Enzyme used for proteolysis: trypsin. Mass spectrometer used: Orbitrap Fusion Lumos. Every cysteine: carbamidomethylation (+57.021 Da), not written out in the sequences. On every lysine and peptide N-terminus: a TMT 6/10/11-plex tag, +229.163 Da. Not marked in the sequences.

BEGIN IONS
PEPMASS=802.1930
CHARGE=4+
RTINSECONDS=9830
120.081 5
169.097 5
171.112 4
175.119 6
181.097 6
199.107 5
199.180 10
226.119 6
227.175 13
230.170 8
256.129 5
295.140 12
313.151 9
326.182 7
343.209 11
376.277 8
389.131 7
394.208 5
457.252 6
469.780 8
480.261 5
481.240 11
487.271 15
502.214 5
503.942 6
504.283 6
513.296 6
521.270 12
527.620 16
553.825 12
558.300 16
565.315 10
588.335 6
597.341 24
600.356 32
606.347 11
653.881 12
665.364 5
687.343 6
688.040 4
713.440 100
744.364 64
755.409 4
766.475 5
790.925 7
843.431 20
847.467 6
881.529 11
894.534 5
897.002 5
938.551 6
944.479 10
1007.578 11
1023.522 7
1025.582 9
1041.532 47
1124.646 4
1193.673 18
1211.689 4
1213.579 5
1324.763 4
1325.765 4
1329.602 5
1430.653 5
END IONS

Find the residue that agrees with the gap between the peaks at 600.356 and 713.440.
They sit 113.084 apart, and that matches leucine or isoleucine (L/I) (residue mass 113.084).

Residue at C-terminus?
Arginine, symbol R.

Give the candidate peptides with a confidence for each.
QELLPAGSVSLIILLTDGDPTVGETNPAR, secure

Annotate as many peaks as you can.
713.440 b4
744.364 y7
1041.532 y10
600.356 b3
843.431 y8
1193.673 b10-H2O
558.300 y5
487.271 b2
227.175 internal LL
521.270 y10++
295.140 internal TNP-H2O
1007.578 b8-H2O
881.529 b6
343.209 y3
199.180 internal LL-CO
944.479 y9
1025.582 b8
313.151 internal TNP
230.170 whole tag
326.182 y3-NH3
1023.522 y10-H2O
389.131 internal TDGD
938.551 b7
181.097 internal PT-H2O
226.119 internal PAG
687.343 y6
457.252 y4
175.119 y1
1213.579 y12
199.107 internal PT
169.097 internal PA
171.112 internal PT-CO
1211.689 b10
1325.765 b11 13C
1324.763 b11
1124.646 b9